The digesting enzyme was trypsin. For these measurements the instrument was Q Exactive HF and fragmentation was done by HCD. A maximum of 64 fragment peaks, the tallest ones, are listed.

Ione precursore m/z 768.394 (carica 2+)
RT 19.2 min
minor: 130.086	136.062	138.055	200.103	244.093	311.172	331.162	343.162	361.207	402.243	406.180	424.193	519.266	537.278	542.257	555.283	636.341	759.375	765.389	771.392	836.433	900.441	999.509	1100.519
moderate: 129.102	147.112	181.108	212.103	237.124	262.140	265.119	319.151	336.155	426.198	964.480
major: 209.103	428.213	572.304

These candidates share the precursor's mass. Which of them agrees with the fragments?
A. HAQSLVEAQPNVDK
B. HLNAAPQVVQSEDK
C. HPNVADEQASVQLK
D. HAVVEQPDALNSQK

A: HAQSLVEAQPNVDK. Matched fragment ions of the b and y series: 14 for A, 2 for B, 2 for C and 2 for D.

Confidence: secure
Assignments: 129.10: y1-H2O, 130.09: y1-NH3, 147.11: y1, 181.11: a2, 200.10: AQ internal, 209.10: b2, 212.10: PN internal, 262.14: y2, 311.17: PNV internal, 319.15: b3-H2O, 361.21: y3, 406.18: b4-H2O, 424.19: b4, 426.20: EAQP internal, 428.21: VEAQ internal, 519.27: b5-H2O, 537.28: b5, 572.30: y5, 636.34: b6, 765.39: b7, 771.39: y7, 836.43: b8, 900.44: y8, 964.48: b9, 999.51: y9